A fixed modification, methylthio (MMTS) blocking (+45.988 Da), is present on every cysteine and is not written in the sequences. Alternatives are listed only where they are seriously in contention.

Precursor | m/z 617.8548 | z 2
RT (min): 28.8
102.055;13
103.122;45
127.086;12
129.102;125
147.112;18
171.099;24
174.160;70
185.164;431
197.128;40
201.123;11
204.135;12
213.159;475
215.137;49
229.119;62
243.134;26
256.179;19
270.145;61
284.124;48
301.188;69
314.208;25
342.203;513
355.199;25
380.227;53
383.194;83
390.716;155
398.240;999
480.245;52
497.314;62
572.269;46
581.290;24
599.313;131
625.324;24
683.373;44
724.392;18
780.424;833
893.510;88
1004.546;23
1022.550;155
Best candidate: IVEIPGEVPPGK [99%]
Elemental formula: C57H95N13O17
Explained intensity: 89%
Organism: Saccharomyces cerevisiae
Residues whose order the peaks leave open: I1-V2, G6-V8
Peaks accounted for: 147.11: y1, 204.14: y2, 301.19: y3, 398.24: y4, 683.37: y7, 780.42: y8, 390.72: y8++, 893.51: y9, 1022.55: y10, 213.16: b2, 342.20: b3, 129.10: y1-H2O, 380.23: y4-H2O, 1004.55: y10-H2O, 185.16: a2, 314.21: a3, 197.13: int VP, 201.12: int VE-CO, 215.14: int EI-CO, 229.12: int VE, 243.13: int EI, 284.12: int PGE, 383.19: int PGEV, 480.25: int PGEVP, 102.06: imm. E

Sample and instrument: The sample comes from Saccharomyces cerevisiae. Proteins were subjected to digestion with trypsin. The data come from Q Exactive.